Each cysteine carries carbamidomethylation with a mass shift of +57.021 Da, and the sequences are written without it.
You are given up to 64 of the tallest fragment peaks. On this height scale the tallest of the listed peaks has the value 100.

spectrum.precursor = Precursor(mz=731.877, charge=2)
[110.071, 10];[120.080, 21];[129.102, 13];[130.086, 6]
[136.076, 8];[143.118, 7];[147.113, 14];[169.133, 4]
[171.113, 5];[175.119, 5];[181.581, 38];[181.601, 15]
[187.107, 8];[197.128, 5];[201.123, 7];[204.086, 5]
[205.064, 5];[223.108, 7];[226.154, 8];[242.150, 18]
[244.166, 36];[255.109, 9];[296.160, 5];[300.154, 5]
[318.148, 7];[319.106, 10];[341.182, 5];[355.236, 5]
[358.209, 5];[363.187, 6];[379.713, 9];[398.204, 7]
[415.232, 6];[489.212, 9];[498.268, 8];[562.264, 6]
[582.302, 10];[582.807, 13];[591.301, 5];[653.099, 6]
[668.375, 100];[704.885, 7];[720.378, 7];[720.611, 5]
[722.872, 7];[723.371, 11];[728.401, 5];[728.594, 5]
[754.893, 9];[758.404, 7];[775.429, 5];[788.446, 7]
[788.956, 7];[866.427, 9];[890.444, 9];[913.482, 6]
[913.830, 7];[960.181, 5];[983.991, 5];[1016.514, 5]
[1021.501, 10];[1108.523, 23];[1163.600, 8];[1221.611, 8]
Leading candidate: GALLSMDALDLTDK
Confidence: 99%
Mods: none
Share of listed intensity explained: 22%
Cleavages seen: 8 of 13
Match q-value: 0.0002
From protein: Apoptosis-associated speck-like protein containing a CARD (PYCARD, Q9ULZ3)
Species: Homo sapiens
Neutral mass: 1461.739 Da
Matched peaks:
[110.071, 10] ?;[120.080, 21] ?;[129.102, 13] y1-H2O;[130.086, 6] y1-NH3
[136.076, 8] ?;[143.118, 7] ?;[147.113, 14] y1;[169.133, 4] ?
[171.113, 5] ?;[175.119, 5] ?;[181.581, 38] ?;[181.601, 15] ?
[187.107, 8] ?;[197.128, 5] ?;[201.123, 7] ?;[204.086, 5] ?
[205.064, 5] ?;[223.108, 7] ?;[226.154, 8] ?;[242.150, 18] b3
[244.166, 36] ?;[255.109, 9] ?;[296.160, 5] ?;[300.154, 5] ?
[318.148, 7] ?;[319.106, 10] ?;[341.182, 5] ?;[355.236, 5] b4
[358.209, 5] ?;[363.187, 6] y3;[379.713, 9] ?;[398.204, 7] ?
[415.232, 6] ?;[489.212, 9] ?;[498.268, 8] ?;[562.264, 6] ?
[582.302, 10] ?;[582.807, 13] ?;[591.301, 5] y5;[653.099, 6] ?
[668.375, 100] ?;[704.885, 7] ?;[720.378, 7] ?;[720.611, 5] ?
[722.872, 7] parent-H2O++;[723.371, 11] parent-NH3++;[728.401, 5] ?;[728.594, 5] ?
[754.893, 9] ?;[758.404, 7] y7-NH3;[775.429, 5] y7;[788.446, 7] ?
[788.956, 7] ?;[866.427, 9] ?;[890.444, 9] y8;[913.482, 6] ?
[913.830, 7] ?;[960.181, 5] ?;[983.991, 5] ?;[1016.514, 5] ?
[1021.501, 10] y9;[1108.523, 23] y10;[1163.600, 8] ?;[1221.611, 8] y11

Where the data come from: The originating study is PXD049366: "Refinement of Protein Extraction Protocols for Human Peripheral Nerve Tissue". The sample is from Homo sapiens. Recorded for this sample: material: sural nerve tissue, fresh frozen; extract: RIPA buffer, Bullet Blender. The protein sample was treated with trypsin for digestion. Tandem mass spectra were obtained on Orbitrap Eclipse by means of HCD fragmentation.